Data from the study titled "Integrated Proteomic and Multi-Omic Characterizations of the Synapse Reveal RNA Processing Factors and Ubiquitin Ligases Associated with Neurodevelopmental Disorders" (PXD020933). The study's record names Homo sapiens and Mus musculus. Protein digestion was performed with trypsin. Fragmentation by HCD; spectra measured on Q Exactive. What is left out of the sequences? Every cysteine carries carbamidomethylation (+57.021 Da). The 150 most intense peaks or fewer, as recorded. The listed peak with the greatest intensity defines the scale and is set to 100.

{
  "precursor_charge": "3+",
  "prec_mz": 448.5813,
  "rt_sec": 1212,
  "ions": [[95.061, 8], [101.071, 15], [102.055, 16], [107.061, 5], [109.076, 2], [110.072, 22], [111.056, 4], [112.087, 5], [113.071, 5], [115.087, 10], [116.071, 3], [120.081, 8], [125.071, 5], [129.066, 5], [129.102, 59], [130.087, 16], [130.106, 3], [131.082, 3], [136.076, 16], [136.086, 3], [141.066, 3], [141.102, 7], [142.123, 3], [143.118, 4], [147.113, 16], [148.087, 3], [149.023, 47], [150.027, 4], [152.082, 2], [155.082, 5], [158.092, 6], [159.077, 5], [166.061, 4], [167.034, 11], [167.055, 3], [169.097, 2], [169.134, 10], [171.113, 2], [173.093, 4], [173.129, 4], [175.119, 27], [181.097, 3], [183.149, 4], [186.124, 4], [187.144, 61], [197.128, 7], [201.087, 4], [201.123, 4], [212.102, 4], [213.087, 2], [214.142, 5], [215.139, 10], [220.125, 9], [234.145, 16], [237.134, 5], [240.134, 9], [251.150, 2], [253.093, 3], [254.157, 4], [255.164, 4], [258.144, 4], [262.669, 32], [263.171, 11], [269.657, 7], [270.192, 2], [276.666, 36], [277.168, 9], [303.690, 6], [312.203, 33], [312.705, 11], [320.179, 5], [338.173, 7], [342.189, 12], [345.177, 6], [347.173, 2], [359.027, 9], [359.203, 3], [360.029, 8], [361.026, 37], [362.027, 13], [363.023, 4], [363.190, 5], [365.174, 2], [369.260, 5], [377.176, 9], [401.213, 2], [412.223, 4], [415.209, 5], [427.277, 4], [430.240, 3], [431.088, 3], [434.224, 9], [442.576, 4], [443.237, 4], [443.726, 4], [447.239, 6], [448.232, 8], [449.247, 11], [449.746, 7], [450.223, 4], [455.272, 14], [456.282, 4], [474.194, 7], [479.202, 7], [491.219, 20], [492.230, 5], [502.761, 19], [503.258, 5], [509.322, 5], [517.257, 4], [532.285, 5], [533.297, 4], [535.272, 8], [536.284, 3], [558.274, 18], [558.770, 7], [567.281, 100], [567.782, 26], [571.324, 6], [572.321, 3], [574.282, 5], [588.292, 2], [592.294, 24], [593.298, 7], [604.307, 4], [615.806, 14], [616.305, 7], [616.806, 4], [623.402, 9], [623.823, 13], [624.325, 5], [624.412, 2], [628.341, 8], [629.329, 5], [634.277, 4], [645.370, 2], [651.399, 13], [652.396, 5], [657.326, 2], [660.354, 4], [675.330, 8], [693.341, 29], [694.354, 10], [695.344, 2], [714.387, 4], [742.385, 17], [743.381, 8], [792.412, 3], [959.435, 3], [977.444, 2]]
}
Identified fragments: 147.113 = y1 +K; 234.145 = y2 +S; 363.190 = y3 +E; 434.224 = y4 +A; 535.272 = y5 +T; 592.294 = y6 +G; 693.341 = y7 +T; 347.173 = y7 2+; 792.412 = y8 +V; 342.189 = b3 +GQR; 455.272 = b4 +L; 276.666 = b5 2+ +P; 651.399 = b6 +V; 129.102 = y1-H2O; 130.087 = y1-NH3; 345.177 = y3-H2O; 173.093 = y3-H2O 2+; 517.257 = y5-H2O; 574.282 = y6-H2O; 675.330 = y7-H2O; 338.173 = y7-H2O 2+; 158.092 = a2; 427.277 = a4; 623.402 = a6; 442.576 = parent-H2O 3+; 240.134 = int(VTG-H2O); 258.144 = int(VTG); 101.071 = Imm-Q; 102.055 = Imm-E; 112.087 = Imm-R-NH3; 130.106 = y1-H2O isotope; 277.168 = b5 2+ isotope; 593.298 = y6 isotope
First choice: GQRLPVTGTAESK
Estimated probability: 99%
Alternatives: nothing close
Mods: none
Precursor error: +1.2 ppm
Bond coverage: 10 of 12
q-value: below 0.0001
Protein match: Ankyrin-2 (ANK2, Q01484)
Likely co-fragmented peptide: RLVSDGNINSDR (3+), giving 175.119 = y1; 270.192 = b2; 369.260 = b3; 377.176 = y3; 491.219 = y4; 571.324 = b5; 604.307 = y5; 628.341 = b6; 742.385 = b7